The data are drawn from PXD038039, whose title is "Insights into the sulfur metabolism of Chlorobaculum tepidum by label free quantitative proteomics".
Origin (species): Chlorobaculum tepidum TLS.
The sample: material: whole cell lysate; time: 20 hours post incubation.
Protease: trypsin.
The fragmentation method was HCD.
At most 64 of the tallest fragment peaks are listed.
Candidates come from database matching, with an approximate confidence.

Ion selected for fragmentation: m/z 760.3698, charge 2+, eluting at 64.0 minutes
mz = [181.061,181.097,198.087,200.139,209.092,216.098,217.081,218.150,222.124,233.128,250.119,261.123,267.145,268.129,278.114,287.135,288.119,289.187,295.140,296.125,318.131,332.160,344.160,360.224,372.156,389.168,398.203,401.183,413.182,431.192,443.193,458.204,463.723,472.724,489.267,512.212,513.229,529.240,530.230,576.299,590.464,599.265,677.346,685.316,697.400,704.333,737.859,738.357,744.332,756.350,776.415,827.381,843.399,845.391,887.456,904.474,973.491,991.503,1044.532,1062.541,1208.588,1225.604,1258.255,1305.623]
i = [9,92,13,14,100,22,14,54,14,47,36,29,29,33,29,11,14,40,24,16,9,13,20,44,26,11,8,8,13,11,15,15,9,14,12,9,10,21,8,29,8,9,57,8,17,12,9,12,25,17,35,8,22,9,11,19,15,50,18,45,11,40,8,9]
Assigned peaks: y(2) at 218.150, y(3) at 289.187, y(4) at 360.224, y(5) at 489.267, y(6) at 576.299, y(7) at 677.346, y(8) at 776.415, y(9) at 904.474, y(10) at 991.503, y(11) at 1062.541, y(12) at 1225.604, b(2) at 198.087, b(3) at 295.140, b(4) at 458.204, b(5) at 529.240, b(7) at 744.332, b(8) at 843.399, y(2)-H2O at 200.139, y(10)-H2O at 973.491, y(11)-H2O at 1044.532, y(12)-NH3 at 1208.588, y(13)-NH3 at 1305.623, b(2)-NH3 at 181.061, b(3)-NH3 at 278.114, b(5)-NH3 at 512.212, a(3) at 267.145, int(T[Dehydrated]P) at 181.097, int(SQ) at 216.098, int(SE) at 217.081, int(PY-CO) at 233.128, int(PY) at 261.123, int(ASQ) at 287.135, int(SEA) at 288.119, int(TSE) at 318.131, int(PYA) at 332.160, int(T[Dehydrated]PY) at 344.160, int(TSEA) at 389.168
Ranked matches:
1. NT[Dehydrated]PYASQVTSEAAAK, 80%
Precursor neutral mass: 1518.725 Da